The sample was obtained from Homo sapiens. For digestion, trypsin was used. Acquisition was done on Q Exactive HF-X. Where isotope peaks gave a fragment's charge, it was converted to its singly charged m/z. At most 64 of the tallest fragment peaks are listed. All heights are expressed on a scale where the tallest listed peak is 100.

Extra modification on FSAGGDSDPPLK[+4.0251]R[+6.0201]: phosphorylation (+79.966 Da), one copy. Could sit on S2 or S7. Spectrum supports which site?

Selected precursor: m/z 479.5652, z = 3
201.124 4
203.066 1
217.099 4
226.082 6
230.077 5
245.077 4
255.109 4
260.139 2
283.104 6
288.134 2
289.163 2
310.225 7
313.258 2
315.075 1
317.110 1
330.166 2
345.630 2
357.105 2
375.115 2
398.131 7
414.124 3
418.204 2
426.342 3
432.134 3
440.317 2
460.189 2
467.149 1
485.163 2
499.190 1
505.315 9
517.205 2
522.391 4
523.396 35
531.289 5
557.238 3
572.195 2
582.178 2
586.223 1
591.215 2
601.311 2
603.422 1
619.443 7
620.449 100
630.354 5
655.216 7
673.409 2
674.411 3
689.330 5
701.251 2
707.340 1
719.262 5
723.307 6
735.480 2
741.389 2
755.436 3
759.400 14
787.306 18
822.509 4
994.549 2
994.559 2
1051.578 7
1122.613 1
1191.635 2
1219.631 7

There is a fit between y7 at 822.509, y9 at 994.559 and y10 at 1051.578 and S2, and none between y7 at 822.509, y9 at 994.559 and y10 at 1051.578 and S7. The site is S2: FS[+79.9663]AGGDSDPPLK[+4.0251]R[+6.0201].

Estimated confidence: 0.99
Peak identities: 203.066 = int(DS); 217.099 = b2-H3PO4; 230.077 = int(GGD); 288.134 = b3-H3PO4; 313.258 = y2; 315.075 = b2; 317.110 = int(GGDS); 375.115 = int(GDSD); 426.342 = y3; 440.317 = int(PPLK[+4.0251]); 517.205 = b6-H3PO4; 523.396 = y4; 603.422 = y5-NH3; 620.449 = y5; 719.262 = b8-H3PO4; 735.480 = y6; 822.509 = y7; 994.559 = y9; 1051.578 = y10; 1122.613 = y11; 1191.635 = y12-H3PO4